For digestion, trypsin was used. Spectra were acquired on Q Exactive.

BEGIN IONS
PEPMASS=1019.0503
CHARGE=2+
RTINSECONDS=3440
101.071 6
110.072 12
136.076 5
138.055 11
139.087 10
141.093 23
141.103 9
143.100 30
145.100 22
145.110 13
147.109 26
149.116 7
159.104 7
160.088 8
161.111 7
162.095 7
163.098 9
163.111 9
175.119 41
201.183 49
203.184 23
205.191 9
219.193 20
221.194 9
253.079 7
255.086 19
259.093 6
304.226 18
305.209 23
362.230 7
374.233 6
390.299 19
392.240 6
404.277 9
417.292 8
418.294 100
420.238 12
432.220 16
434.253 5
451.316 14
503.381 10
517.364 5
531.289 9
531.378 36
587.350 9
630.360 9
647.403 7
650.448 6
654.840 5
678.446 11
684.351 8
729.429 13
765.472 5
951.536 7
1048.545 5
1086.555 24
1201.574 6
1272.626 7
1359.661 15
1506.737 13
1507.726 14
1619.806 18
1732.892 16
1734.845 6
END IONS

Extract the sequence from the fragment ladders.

The precursor's neutral mass is 2036.086 Da, given m/z 1019.0503 and charge 2+.

Take water plus a proton (19.018) as the start and read the y series from the C-terminus:
y1 175.119: +156.101 = R
y ion 432.220: +257.101 = possibly A + W, or C(+57.02) + P, or E + Q
y ion 531.289: +99.069 = V
y ion 630.360: +99.071 = V
y ion 729.429: +99.069 = V
y ion 1086.555: +357.126 = residues not identified by this step
y ion 1201.574: +115.019 = D
y ion 1272.626: +71.052 = A
y ion 1359.661: +87.035 = S
y ion 1506.737: +147.076 = F
y ion 1619.806: +113.069 = L/I
Remainder from the last y ion to MH+: 417.29 = L/I with the terminal +304.21

b series, reading in from the N-terminus, initial value a proton (1.007):
b1 418.294: +417.287 = L/I with the terminal +304.21
b2 531.378: +113.084 = L/I
b3 678.446: +147.068 = F
b4 765.472: +87.026 = S
b ion 951.536: +186.064 = possibly W, or A + D, or E + G

These singly charged ions give only part of the sequence: [+304.2054]-LLFSAD<gap 357.126>VVV<gap 257.101>R. Leu and Ile weigh the same, so both are written L.

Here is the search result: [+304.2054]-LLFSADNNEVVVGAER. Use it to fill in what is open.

- NNE: calculated 357.128, observed 357.126
- GAE: calculated 257.101, observed 257.101
Peptide mass: 2036.085 Da (calculated).

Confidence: 99%
Interpreted peaks: 175.119 [y1], 390.299 [a1], 418.294 [b1], 432.220 [y4], 503.381 [a2], 531.289 [y5], 531.378 [b2], 630.360 [y6], 650.448 [a3], 678.446 [b3], 729.429 [y7], 765.472 [b4], 951.536 [b6], 1048.545 [b7-NH3], 1086.555 [y10], 1201.574 [y11], 1272.626 [y12], 1359.661 [y13], 1506.737 [y14], 1619.806 [y15]